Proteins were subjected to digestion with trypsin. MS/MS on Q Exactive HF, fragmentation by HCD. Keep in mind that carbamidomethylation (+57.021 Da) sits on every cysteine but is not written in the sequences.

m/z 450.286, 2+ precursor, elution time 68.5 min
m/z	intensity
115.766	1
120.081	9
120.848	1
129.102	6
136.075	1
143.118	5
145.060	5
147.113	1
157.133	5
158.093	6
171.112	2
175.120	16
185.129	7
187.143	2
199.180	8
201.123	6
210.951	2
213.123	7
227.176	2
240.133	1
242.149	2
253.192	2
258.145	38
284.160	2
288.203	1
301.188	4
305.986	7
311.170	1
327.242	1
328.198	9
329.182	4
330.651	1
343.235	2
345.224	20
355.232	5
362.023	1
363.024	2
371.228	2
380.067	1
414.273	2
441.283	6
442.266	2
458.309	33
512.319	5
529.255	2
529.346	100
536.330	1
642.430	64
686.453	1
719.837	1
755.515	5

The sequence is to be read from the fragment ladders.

The precursor at m/z 450.286 with charge 2+ has a neutral mass of 898.557 Da.

y ions in order from the C-terminus, measured from water plus a proton (19.018):
y1 175.120: +156.102 = R
y2 288.203: +113.083 = L/I
y3 345.224: +57.021 = G
y4 458.309: +113.085 = L/I
y5 529.346: +71.037 = A
y6 642.430: +113.084 = L/I
y7 755.515: +113.085 = L/I
Mass difference, last y ion to MH+: 144.05 = perhaps G + S (order unknown)

The b series goes from the N-terminus, and its starting value is a proton (1.007):
b2 145.060: +144.053 = perhaps G + S (order unknown)
b3 258.145: +113.085 = L/I
b4 371.228: +113.083 = L/I
b5 442.266: +71.038 = A

Together the steps give [144.053 Da]LLALGLR, with each open stretch written as its mass. Mass does not tell L from I, so L stands for either.

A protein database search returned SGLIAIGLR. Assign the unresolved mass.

The gap of 144.053 is SG, calculated 144.053.
Its calculated mass is 898.560 Da, and the precursor gives 898.557.

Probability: 0.99
Labelled peaks: 143.118 int(GL-28), 145.060 b2, 157.133 int(IA-28), 158.093 y1-17, 171.112 int(GL), 175.120 y1, 185.129 int(IA), 199.180 int(LI-28), 227.176 int(LI), 240.133 b3-18, 242.149 int(AIG), 258.145 b3, 288.203 y2, 328.198 y3-17, 343.235 a4, 345.224 y3, 355.232 int(GLIA), 371.228 b4, 414.273 a5, 441.283 prec-18^2, 442.266 b5, 458.309 y4, 512.319 y5-17, 529.346 y5, 642.430 y6, 755.515 y7